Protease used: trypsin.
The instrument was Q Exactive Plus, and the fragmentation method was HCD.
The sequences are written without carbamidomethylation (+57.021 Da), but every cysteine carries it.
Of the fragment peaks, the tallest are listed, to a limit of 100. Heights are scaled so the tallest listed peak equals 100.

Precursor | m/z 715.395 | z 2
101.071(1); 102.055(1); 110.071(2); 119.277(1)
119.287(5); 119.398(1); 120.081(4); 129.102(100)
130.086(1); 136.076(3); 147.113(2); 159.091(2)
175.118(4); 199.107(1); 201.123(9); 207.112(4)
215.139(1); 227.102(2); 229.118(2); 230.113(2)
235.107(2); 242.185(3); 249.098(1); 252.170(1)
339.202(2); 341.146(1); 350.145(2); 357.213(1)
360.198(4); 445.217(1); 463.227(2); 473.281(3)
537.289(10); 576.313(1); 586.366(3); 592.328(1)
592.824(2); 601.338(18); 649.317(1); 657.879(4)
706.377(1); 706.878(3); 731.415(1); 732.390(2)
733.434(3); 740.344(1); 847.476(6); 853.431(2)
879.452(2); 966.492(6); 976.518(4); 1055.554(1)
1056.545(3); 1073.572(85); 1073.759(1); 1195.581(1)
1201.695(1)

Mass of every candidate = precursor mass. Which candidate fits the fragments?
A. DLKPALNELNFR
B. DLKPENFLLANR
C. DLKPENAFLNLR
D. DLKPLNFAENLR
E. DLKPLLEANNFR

Result: B, DLKPENFLLANR.

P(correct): 99%
Marked peaks: imm. E = 102.055, imm. F = 120.081, y1+ = 175.118, int(PE-CO) = 199.107, a2+ = 201.123, int(PE) = 227.102, b2+ = 229.118, int(LK) = 242.185, b3-H2O+ = 339.202, int(PEN) = 341.146, b3+ = 357.213, y3+ = 360.198, y4+ = 473.281, y9++ = 537.289, y5+ = 586.366, y10-H2O++ = 592.328, y10-NH3++ = 592.824, y10++ = 601.338, y11++ = 657.879, precursor-NH3++ = 706.878, y6+ = 733.434, y7+ = 847.476, y8+ = 976.518, y9-H2O+ = 1055.554, y9-NH3+ = 1056.545, y9+ = 1073.572